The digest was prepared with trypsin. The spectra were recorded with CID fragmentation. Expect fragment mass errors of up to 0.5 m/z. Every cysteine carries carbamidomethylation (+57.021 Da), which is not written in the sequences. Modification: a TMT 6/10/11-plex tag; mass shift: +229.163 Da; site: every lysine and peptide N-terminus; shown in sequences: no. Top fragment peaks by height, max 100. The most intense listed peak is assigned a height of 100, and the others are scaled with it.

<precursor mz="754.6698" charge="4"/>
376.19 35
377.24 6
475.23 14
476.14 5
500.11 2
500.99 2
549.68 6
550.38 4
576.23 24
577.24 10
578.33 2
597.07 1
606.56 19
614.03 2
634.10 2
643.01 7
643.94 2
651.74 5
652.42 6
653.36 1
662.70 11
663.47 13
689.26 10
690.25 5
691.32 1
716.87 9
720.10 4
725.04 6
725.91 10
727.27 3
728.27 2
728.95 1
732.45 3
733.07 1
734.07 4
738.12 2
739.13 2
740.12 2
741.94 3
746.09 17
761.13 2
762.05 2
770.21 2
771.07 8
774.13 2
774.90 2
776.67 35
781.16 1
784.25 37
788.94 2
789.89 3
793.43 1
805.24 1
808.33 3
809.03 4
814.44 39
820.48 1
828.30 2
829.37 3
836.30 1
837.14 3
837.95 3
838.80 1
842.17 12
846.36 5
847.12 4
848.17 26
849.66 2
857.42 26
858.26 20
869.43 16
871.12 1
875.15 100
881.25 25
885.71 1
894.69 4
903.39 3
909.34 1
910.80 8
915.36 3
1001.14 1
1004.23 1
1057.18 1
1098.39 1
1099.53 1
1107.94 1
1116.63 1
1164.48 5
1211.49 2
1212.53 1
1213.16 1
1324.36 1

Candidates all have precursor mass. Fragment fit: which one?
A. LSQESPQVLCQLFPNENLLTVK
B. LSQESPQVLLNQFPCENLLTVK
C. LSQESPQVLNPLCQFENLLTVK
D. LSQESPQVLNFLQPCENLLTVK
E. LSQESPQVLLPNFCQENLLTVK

B - LSQESPQVLLNQFPCENLLTVK.

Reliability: firm, 99%
Matched peaks: 376.19 [y1+], 377.24 [y1+ 13C], 475.23 [y2+], 476.14 [y2+ 13C], 576.23 [y3+], 577.24 [y3+ 13C], 606.56 [b9++], 651.74 [y9++], 662.70 [b10++], 689.26 [y4+], 690.25 [y4+ 13C], 720.10 [b11++], 784.25 [b12++], 846.36 [y12++], 857.42 [b13++]